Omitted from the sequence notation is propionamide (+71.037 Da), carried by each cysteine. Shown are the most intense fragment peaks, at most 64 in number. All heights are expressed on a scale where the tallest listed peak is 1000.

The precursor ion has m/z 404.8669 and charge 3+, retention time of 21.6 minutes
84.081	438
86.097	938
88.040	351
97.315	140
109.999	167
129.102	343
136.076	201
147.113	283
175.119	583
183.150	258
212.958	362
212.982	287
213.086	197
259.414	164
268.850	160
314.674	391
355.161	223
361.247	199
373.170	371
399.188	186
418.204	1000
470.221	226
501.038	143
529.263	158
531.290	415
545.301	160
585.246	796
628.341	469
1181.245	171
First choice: KEDPDPLQDR
Match probability: 0.99
Modifications: none; Formula: C50H81N15O20; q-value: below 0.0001; From protein: Protein FAM210A (FAM210A, Q05B67); Protein's organism: Bos taurus; Residues the ladder does not order: K1-D3, Q8-D9
Peaks accounted for:
mz,ion
175.119,y1
418.204,y3
531.290,y4
628.341,y5
314.674,y5^2
373.170,b3
470.221,b4
585.246,b5
355.161,b3-H2O
399.188,prec-NH3^3
213.086,internal DP
84.081,immonium K-NH3
86.097,immonium L/I
88.040,immonium D

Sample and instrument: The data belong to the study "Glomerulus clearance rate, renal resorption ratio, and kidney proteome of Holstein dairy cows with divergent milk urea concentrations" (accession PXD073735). Organism of origin: Bos taurus. The proteins underwent trypsin digestion. Which instrument? Q Exactive HF.